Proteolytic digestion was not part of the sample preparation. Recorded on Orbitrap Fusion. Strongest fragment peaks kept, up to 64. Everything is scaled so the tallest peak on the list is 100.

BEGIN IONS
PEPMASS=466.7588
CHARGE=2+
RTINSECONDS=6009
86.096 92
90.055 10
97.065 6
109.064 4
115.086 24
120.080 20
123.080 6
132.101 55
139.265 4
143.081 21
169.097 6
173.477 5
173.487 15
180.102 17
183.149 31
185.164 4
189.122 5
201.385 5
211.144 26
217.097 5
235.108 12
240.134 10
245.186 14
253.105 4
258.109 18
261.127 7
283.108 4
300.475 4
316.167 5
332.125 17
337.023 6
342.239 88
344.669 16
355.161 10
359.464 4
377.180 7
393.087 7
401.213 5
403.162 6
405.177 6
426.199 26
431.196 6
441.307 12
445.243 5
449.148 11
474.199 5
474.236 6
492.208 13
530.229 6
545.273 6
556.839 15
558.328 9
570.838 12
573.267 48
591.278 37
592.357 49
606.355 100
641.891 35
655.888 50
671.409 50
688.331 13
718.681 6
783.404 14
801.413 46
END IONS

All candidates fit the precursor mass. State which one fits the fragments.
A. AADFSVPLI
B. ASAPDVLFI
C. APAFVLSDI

The answer is A. b and y ions matched in the spectrum: 11 for A, 3 for B and 4 for C.

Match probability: 99%
Peaks accounted for:
- y1, 132.10
- y2, 245.19
- y3, 342.24
- y4, 441.31
- b2, 143.08
- b3, 258.11
- b4, 405.18
- b5, 492.21
- b6, 591.28
- b7, 688.33
- b8, 801.41
- b5-H2O, 474.20
- b6-H2O, 573.27
- b8-H2O, 783.40
- a2, 115.09
- a4, 377.18
- int(PL-CO), 183.15
- int(PL), 211.14
- int(FS-H2O), 217.10
- int(FS), 235.11
- Imm-L/I, 86.10
- Imm-F, 120.08